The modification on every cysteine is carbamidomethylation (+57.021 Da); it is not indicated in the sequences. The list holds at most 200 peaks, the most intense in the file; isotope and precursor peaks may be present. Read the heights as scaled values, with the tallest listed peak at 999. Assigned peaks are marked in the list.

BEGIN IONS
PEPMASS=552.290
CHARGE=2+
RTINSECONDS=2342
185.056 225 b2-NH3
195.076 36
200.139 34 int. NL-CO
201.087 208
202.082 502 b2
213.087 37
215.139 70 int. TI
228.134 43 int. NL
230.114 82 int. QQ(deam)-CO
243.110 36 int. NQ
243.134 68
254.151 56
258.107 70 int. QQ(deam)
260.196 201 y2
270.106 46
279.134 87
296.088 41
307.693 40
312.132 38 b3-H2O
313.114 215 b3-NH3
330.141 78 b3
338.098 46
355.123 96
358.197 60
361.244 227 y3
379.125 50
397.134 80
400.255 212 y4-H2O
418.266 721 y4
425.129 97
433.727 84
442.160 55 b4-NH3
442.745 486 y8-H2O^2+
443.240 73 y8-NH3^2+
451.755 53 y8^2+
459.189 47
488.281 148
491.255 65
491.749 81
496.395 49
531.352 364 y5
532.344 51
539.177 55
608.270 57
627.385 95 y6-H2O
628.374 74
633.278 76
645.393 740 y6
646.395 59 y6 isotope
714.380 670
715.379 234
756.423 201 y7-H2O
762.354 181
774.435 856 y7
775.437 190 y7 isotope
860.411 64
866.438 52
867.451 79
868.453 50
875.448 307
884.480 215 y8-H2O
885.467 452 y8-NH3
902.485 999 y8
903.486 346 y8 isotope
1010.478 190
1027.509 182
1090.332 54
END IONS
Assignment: SNQQ(deam)NLGTIK - 99%
Modified residues: deamidation on Q4
Share of listed intensity explained: 67%
Protein match: Ribonucleoside-diphosphate reductase large subunit (RRM1, P23921)
Location: 415-424
Species: Homo sapiens
Observed mass: 1102.565 Da
Residues whose order the peaks leave open: S1-N2, I9-K10

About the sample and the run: The sample was taken from Homo sapiens. Experimental condition: run type: fraction series; material: cell lysate tryptic digest; method: 2D SCX-RP UHPLC-MS/MS, long gradients; fraction: SCX 10 mM salt step. Enzymatic digestion was performed using trypsin. The fragmentation method was HCD.